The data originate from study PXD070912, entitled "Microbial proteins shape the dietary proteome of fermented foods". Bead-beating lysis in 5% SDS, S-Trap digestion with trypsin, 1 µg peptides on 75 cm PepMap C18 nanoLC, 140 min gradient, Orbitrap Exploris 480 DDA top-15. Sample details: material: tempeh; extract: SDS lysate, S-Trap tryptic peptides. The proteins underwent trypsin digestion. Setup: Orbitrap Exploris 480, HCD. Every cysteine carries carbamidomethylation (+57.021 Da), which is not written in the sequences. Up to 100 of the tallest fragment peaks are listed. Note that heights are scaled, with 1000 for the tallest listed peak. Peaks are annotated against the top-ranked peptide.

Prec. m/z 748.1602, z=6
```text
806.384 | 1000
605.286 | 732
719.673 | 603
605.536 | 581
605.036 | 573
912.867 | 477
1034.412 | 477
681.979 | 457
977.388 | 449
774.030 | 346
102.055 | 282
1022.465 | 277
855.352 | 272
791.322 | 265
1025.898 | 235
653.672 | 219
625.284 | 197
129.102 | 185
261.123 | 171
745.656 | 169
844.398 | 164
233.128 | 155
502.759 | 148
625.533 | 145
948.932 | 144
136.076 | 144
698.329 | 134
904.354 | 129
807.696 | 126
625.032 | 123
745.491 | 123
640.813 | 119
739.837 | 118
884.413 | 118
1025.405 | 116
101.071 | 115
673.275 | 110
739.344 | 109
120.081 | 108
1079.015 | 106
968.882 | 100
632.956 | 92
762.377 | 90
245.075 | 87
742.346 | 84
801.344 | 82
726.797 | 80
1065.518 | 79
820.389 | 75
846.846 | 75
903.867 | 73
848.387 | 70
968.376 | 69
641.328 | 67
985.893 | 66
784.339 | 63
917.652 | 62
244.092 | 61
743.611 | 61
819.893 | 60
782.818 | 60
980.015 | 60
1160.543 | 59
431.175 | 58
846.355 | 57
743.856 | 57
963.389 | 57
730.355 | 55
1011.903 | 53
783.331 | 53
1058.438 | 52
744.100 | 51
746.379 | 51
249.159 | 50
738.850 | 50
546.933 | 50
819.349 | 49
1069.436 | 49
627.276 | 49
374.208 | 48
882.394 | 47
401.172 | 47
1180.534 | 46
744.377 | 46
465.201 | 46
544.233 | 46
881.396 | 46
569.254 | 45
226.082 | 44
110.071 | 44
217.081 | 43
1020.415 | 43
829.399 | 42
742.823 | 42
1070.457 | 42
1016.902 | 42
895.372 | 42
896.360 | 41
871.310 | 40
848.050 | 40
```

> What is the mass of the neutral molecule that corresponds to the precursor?
Neutral mass = 6 × (m/z − 1.00728) = 4482.918 Da.

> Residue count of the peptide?
A total of 36 residues.

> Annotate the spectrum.
502.759: y9++, 640.813: y11++ +FE, 698.329: y12++ +D, 762.377: y13++ +K, 819.893: y14++ +D, 546.933: y14+++, 884.413: y15++ +E, 948.932: y16++ +E, 632.956: y16+++, 1022.465: y17++ +F, 681.979: y17+++, 1079.015: y18++ +I, 719.673: y18+++, 1160.543: y19++ +Y, 774.030: y19+++, 806.384: y20+++ +P, 844.398: y21+++ +N, 544.233: b4, 673.275: b5 +E, 801.344: b6 +Q, 401.172: b6++, 465.201: b7++ +Q, 1058.438: b8 +E, 726.797: b11++ +QHE, 791.322: b12++ +E, 855.352: b13++ +Q, 912.867: b14++ +D, 977.388: b15++ +E, 1034.412: b16++ +N, 783.331: b6-H2O, 782.818: b12-NH3++, 846.355: b13-H2O++, 846.846: b13-NH3++, 903.867: b14-H2O++, 904.354: b14-NH3++, 968.376: b15-H2O++, 968.882: b15-NH3++, 1025.405: b16-H2O++, 1025.898: b16-NH3++, 102.055: a1, 217.081: internal DE-CO, 233.128: internal PY-CO, 244.092: internal QD, 245.075: internal DE, 261.123: internal PY, 374.208: internal PYI, 101.071: immonium Q, 110.071: immonium H, 120.081: immonium F, 136.076: immonium Y, 820.389: y14++ 13C

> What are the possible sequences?
EREEEQQEQHEEQDENPYIFEEDKDFETRVETEGGR (99%)

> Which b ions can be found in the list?
b4, b5, b6, b7, b8, b11, b12, b13, b14, b15 and b16.

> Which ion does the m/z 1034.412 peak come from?
For m/z 1034.412, the assignment is b16++: the first 16 residues (EREEEQQEQHEEQDEN), charge 2+.

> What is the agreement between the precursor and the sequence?
We calculate m/z 748.1611, so the error is -1.3 ppm.